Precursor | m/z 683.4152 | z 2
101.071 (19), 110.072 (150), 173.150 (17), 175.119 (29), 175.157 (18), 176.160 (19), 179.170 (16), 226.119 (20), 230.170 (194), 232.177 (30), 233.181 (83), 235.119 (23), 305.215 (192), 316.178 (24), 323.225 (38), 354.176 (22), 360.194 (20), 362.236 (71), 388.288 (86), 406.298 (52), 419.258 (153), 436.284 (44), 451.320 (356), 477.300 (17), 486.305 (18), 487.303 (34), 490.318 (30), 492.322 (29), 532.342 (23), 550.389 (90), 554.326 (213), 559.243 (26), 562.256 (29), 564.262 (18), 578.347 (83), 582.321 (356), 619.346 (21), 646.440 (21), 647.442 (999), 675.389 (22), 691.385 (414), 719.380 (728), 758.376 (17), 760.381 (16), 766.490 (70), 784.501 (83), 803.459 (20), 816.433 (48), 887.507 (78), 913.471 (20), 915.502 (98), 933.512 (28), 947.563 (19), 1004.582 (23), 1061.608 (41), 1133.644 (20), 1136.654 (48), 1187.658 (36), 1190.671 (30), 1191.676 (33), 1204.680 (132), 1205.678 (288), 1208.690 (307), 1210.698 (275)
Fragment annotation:
mz,ion
451.32,y1
550.39,y2
647.44,y3
784.50,y4
947.56,y5
1004.58,y6
362.24,b1
419.26,b2
582.32,b3
719.38,b4
360.19,b4++
816.43,b5
915.50,b6
766.49,y4-H2O
554.33,a3
691.39,a4
887.51,a6
235.12,int HP
110.07,imm H
305.22,tag ion
Candidate: (+304.21)-GGYHPVK(+304.21) (prob. 90%)
Modifications: a TMTpro tag on the N-terminus and a TMTpro tag on K7; Molecular formula: C51[13C]14H102N12[15N]4O15; Calculated monoisotopic mass: 1364.8062 Da; Explained intensity: 64%; Bonds covered: 6 of 6; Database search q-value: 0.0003; Order taken from the database: none

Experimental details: Conditions of this sample: organism: Homo sapiens; influenza A virus; strain: A549; material: cells; fraction: F13. Protein cleavage by trypsin. Fragmentation mode: HCD.